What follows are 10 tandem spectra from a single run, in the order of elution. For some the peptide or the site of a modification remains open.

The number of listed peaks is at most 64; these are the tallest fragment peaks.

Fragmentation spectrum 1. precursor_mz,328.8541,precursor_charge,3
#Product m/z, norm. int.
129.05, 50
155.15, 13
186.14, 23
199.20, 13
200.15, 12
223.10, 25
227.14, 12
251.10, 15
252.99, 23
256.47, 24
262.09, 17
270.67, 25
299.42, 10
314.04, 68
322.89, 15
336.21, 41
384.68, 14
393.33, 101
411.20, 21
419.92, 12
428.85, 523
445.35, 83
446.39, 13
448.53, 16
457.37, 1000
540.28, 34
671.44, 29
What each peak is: 129.05 is b2; 223.10 is y4^2; 270.67 is b6^2; 314.04 is b4; 336.21 is y6^2; 393.33 is y7^2; 411.20 is b5; 428.85 is y8^2; 445.35 is y4; 446.39 is y4+i; 457.37 is y9^2; 540.28 is b6; 671.44 is y6
ID: AGANPEIGKK
Estimated confidence: very strong, 99%
Calculated monoisotopic mass: 983.5400 Da
Specificity: one end was not made by the enzyme

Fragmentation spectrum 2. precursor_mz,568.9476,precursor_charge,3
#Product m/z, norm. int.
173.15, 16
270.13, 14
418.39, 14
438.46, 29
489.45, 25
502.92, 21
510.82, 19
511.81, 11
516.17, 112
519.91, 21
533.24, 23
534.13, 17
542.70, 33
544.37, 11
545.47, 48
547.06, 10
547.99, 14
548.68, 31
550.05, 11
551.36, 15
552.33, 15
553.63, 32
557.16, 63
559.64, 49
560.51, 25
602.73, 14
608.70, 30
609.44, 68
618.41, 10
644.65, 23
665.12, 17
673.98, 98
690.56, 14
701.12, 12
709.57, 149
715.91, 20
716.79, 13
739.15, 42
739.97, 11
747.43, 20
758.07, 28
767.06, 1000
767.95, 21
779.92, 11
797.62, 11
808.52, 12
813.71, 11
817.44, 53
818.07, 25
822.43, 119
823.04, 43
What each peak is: none
ID: unidentified

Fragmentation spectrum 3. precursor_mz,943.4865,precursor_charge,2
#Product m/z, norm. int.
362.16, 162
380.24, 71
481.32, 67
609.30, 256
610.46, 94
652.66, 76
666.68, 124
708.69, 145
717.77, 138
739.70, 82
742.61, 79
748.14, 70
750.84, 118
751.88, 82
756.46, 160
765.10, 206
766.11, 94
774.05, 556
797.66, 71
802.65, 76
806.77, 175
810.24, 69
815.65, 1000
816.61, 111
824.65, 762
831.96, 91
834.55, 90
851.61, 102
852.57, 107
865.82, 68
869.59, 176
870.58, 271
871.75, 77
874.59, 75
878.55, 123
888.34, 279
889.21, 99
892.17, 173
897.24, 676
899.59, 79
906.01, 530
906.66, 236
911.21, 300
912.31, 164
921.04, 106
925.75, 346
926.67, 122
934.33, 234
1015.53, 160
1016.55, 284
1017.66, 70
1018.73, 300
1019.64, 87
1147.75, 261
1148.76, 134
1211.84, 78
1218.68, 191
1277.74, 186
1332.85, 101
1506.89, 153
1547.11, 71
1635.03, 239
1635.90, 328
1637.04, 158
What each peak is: 362.16 is b3-H2O; 380.24 is b3; 481.32 is b4; 609.30 is b5; 610.46 is b5+i; 774.05 is b14^2; 815.65 is b15-H2O^2; 824.65 is b15^2; 834.55 is b7; 897.24 is b16-H2O^2; 906.01 is b16^2; 1018.73 is b9; 1019.64 is b9+i; 1147.75 is b10; 1148.76 is b10+i; 1218.68 is b11; 1277.74 is y12; 1332.85 is b12; 1506.89 is y14; 1547.11 is b14; 1635.90 is y15; 1637.04 is y15+i
ID: HIETKPQLAEANTLTYG
Estimated confidence: very strong, 99%
Calculated monoisotopic mass: 1884.9581 Da
Specificity: one end was not made by the enzyme

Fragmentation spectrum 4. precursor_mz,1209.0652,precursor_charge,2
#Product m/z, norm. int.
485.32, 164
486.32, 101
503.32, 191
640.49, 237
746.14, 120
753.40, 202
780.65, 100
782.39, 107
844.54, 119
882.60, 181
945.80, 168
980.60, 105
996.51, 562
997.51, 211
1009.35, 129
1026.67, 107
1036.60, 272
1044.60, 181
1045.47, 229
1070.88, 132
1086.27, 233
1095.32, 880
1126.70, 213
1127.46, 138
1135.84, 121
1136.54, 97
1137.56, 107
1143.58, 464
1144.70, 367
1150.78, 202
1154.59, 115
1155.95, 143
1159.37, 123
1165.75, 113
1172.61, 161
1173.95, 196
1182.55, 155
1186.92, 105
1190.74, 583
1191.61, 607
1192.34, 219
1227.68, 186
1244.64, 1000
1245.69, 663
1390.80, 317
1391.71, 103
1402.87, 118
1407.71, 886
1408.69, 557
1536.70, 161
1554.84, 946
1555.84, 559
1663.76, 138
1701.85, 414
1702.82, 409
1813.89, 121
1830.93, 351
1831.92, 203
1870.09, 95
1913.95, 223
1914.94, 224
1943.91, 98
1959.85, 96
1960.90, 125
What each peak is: 485.32 is y4-H2O; 503.32 is y4; 640.49 is y5; 753.40 is y6; 844.54 is b7-H2O; 882.60 is y7; 980.60 is y15^2; 996.51 is y8; 997.51 is y8+i; 1044.60 is y16^2; 1095.32 is y17^2; 1143.58 is y9; 1144.70 is y9+i; 1154.59 is b9-H2O; 1159.37 is y18^2; 1172.61 is b9; 1227.68 is y10-NH3; 1244.64 is y10; 1245.69 is y10+i; 1407.71 is y11; 1408.69 is y11+i; 1536.70 is y12-H2O; 1554.84 is y12; 1555.84 is y12+i; 1663.76 is b13; 1701.85 is y13; 1702.82 is y13+i; 1813.89 is y14-NH3; 1830.93 is y14; 1831.92 is y14+i; 1913.95 is b15; 1914.94 is b15+i; 1959.85 is y15; 1960.90 is y15+i
ID: VQTQEEFFYTFNELHQNNK isolated at M+1
Estimated confidence: very strong, 99%
Calculated monoisotopic mass: 2415.1131 Da

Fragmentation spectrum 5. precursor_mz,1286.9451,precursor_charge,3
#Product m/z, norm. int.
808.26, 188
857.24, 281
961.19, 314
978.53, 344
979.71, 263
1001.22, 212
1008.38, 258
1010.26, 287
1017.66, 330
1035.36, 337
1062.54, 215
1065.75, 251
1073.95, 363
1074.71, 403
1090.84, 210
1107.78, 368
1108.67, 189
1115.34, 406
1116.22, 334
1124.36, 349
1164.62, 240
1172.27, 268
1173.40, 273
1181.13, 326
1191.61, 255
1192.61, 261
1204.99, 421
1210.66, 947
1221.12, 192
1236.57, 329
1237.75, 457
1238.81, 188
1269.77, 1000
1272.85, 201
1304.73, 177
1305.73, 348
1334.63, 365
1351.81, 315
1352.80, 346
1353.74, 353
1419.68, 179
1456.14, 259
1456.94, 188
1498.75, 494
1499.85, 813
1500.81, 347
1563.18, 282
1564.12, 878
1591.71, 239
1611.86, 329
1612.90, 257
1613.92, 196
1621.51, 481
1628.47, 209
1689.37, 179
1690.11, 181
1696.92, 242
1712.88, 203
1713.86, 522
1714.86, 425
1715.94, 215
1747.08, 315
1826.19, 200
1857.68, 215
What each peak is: 857.24 is y14^2; 961.19 is b16^2 or b24^3; 978.53 is y8; 979.71 is y8+i; 1017.66 is b17^2; 1062.54 is b9; 1073.95 is b18^2; 1107.78 is y9; 1108.67 is y9+i; 1124.36 is b19^2; 1164.62 is y29^3; 1172.27 is b20-H2O^2; 1173.40 is b10-H2O; 1181.13 is b20^2; 1191.61 is b10; 1210.66 is y30^3; 1221.12 is y20^2; 1236.57 is y10; 1304.73 is b11; 1334.63 is y22^2; 1351.81 is y11; 1456.14 is y24^2; 1498.75 is y12; 1563.18 is y26^2; 1611.86 is y13; 1612.90 is y13+i; 1689.37 is y28^2; 1712.88 is y14; 1826.19 is y15
ID: TEHNHDSQLEINN(+0.98)EEELLTLFDEEGNEVLYRK
Estimated confidence: weak, 50%
Alternatives: TEHNHDSQLEIN(+0.98)NEEELLTLFDEEGNEVLYRK (very weak, 25%)

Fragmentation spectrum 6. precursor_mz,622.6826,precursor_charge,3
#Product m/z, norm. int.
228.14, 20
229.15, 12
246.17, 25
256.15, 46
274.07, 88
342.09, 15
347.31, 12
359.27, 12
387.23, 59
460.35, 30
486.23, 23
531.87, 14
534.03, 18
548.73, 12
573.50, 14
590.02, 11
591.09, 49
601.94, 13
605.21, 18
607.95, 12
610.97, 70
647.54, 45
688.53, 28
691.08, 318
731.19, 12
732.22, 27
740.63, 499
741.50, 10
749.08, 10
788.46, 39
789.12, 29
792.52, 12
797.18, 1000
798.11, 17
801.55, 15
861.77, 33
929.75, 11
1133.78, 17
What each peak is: 246.17 is a2; 256.15 is b2-H2O; 274.07 is b2; 387.23 is b3; 460.35 is y4; 486.23 is b4; 591.09 is y10^2; 647.54 is y11^2; 688.53 is y6; 691.08 is y12^2; 740.63 is y13^2; 797.18 is y14^2; 861.77 is y15^2
ID: (+57.02)-SEIVSLNHQILDLLSK
Estimated confidence: moderate, 80%

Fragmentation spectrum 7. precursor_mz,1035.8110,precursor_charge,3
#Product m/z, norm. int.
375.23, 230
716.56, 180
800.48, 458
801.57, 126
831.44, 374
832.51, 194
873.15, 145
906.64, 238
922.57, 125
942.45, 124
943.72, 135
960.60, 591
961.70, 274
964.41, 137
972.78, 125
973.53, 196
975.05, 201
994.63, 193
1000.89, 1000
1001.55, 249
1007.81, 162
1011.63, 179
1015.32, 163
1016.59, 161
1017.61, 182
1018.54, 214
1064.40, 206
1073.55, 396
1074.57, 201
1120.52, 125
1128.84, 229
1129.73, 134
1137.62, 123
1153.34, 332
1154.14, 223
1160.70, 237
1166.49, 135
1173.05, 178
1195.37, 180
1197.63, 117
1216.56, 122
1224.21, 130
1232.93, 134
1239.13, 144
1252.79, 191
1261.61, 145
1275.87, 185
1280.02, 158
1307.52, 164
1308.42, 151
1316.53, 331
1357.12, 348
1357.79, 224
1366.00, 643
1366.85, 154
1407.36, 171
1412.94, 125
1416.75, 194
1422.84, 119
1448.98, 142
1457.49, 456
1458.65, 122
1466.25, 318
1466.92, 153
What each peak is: 375.23 is y3; 716.56 is y6; 831.44 is y7; 832.51 is y7+i; 942.45 is y8-H2O; 960.60 is y8; 961.70 is y8+i; 964.41 is b16-H2O^2; 973.53 is b16^2; 1073.55 is y9; 1074.57 is y9+i; 1153.34 is y19^2; 1160.70 is y10; 1252.79 is b21^2; 1307.52 is b22-H2O^2; 1316.53 is b22^2; 1357.12 is b23-H2O^2; 1366.00 is b23^2; 1416.75 is b24^2; 1422.84 is y12; 1466.25 is b25^2
ID: RQ(+0.98)DEIGTPYC(+57.02)VTFDFDSLEDNQVTVR
Estimated confidence: weak, 45%
Alternatives: RQDEIGTPYC(+57.02)VTFDFDSLEDNQVTVR isolated at M+1 (very weak, 5%)

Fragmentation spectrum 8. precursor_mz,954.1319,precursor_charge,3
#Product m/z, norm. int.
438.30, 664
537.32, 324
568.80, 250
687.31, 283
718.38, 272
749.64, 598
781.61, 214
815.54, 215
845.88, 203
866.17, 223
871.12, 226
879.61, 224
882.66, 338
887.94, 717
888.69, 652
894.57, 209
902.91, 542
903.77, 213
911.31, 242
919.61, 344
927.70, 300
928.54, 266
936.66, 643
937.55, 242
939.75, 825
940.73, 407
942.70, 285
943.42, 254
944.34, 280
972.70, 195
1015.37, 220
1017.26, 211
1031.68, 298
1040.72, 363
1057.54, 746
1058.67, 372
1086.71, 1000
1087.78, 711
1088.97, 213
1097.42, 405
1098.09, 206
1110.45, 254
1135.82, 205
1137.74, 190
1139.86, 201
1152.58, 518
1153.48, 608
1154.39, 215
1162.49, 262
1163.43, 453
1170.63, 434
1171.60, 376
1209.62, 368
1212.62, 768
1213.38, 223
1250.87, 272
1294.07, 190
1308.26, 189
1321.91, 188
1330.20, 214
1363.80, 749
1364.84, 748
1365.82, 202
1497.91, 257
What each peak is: 438.30 is y4; 537.32 is y5; 687.31 is b6; 749.64 is b13^2; 781.61 is y7; 815.54 is b7; 845.88 is y15^2; 882.66 is y8; 887.94 is b15^2; 902.91 is y16^2; 939.75 is y9; 940.73 is y9+i; 1031.68 is b18-H2O^2; 1040.72 is b18^2; 1057.54 is b9; 1058.67 is b9+i; 1086.71 is y10; 1170.63 is b10; 1171.60 is b10+i; 1294.07 is b22^2; 1363.80 is y12; 1364.84 is y12+i; 1497.91 is b13
ID: (+57.02)-ATEEQAQELLNNVNYFGTMLVYAGK
Estimated confidence: weak, 45%
Alternatives: ATEE(+57.02)QAQELLNNVNYFGTMLVYAGK (very weak, 10%); ATE(+57.02)EQAQELLNNVNYFGTMLVYAGK (very weak, 10%)

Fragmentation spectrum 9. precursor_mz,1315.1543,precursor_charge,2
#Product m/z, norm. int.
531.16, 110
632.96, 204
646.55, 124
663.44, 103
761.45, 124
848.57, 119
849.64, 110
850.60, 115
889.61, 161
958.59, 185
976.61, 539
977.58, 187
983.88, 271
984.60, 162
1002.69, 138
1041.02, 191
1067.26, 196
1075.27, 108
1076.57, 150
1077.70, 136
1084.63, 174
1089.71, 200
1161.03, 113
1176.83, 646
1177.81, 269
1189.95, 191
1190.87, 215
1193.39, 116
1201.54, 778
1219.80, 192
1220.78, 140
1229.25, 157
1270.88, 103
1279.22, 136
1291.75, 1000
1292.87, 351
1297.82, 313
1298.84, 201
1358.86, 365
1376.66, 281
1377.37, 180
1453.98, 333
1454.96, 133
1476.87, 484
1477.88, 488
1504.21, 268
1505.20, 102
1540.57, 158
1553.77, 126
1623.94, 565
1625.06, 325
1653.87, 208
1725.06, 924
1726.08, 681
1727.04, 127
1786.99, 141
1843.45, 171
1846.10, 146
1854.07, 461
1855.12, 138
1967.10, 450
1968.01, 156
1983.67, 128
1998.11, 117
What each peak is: 646.55 is y11^2; 663.44 is b6; 761.45 is y6; 889.61 is y7; 958.59 is y8-H2O; 976.61 is y8; 977.58 is y8+i; 1089.71 is y9; 1176.83 is y10; 1177.81 is y10+i; 1201.54 is y20^2; 1291.75 is y11; 1292.87 is y11+i; 1453.98 is b12; 1454.96 is b12+i; 1476.87 is y12; 1477.88 is y12+i; 1623.94 is y13; 1625.06 is y13+i; 1653.87 is b14; 1725.06 is y14; 1726.08 is y14+i; 1854.07 is y15; 1855.12 is y15+i; 1967.10 is y16; 1968.01 is y16+i; 1998.11 is b17
ID: IDFSSILETFK(+57.02)DSLSQEQEVTR
Estimated confidence: moderate, 70%

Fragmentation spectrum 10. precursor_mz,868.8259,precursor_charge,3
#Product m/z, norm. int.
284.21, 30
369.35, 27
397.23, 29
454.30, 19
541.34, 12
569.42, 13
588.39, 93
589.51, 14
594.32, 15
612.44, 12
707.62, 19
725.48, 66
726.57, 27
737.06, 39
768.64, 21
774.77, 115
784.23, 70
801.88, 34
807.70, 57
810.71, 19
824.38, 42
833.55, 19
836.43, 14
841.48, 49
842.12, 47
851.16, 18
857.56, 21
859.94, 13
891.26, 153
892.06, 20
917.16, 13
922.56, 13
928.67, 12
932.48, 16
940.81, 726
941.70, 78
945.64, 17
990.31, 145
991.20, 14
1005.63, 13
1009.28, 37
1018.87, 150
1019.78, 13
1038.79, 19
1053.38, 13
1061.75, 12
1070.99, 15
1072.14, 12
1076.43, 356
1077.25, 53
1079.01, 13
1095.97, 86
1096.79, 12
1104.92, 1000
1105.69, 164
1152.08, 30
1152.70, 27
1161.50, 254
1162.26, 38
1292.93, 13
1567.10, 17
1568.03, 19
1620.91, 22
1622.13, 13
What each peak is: 284.21 is b3; 369.35 is a4; 397.23 is b4; 588.39 is y5; 589.51 is y5+i; 725.48 is b8; 726.57 is b8+i; 737.06 is y21^3; 774.77 is y22^3; 784.23 is y14^2; 824.38 is b9; 841.48 is y15^2; 891.26 is y16^2; 940.81 is y17^2; 990.31 is y18^2; 1009.28 is b20^2; 1018.87 is y19^2; 1076.43 is y20^2; 1095.97 is y21-H2O^2 or y21-NH3^2; 1104.92 is y21^2; 1152.08 is y22-H2O^2; 1161.50 is y22^2
ID: LAVIGN(+0.98)GVVVDPVALLKELDGLNER
Estimated confidence: very strong, 98%
Calculated monoisotopic mass: 2603.4534 Da

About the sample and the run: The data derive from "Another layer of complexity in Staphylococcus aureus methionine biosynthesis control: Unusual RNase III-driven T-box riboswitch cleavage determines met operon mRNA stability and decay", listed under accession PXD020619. Species: Staphylococcus aureus subsp. aureus str. Newman. Conditions of this sample: strain: Newman; material: cells; medium: chemically defined medium without methionine; treatment: methionine addition after methionine deprivation; dose: 10 mM methionine; time: 240 min after methionine addition; method: Orbitrap Elite, label-free. The protease used was trypsin. Fragmented by CID. Expect fragment mass errors of up to 0.5 m/z.